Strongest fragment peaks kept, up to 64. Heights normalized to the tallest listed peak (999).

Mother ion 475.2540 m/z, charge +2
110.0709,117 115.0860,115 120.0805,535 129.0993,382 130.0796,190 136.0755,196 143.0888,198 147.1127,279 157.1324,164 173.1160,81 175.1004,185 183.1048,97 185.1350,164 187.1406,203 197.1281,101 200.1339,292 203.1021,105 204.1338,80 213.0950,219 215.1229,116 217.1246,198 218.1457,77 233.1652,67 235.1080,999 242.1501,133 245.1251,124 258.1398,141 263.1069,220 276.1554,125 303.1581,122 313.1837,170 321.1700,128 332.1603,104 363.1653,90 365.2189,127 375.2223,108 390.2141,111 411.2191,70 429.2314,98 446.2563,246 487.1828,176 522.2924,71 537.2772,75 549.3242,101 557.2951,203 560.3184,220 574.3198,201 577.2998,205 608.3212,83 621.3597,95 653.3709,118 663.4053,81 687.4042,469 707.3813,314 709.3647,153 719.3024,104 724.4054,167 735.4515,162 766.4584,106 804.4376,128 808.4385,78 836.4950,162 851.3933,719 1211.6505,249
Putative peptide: DFLQAVEK (secure)
Modified residues: none; Formula: C43H68N10O14; Calculated mass: 948.4916 Da; Mass error: +1.9 ppm; Share of listed intensity explained: 29%; Cleavages seen: 6 of 7; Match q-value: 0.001; Measured neutral mass: 948.493 Da; Residues the ladder does not order: D1-F2
Explained peaks:
147.1127 → y1
276.1554 → y2
375.2223 → y3
446.2563 → y4
574.3198 → y5
687.4042 → y6
429.2314 → y4-NH3
215.1229 → y4-NH3++
557.2951 → y5-NH3
235.1080 → a2
120.0805 → imm. F
Probably co-isolated: AAVTAFWGK/2 at m/z 475.76, with y2 204.1338, b3 242.1501, y3 390.2141, y5 608.3212, y6 709.3647, y7 808.4385

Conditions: Protease for the digest: trypsin.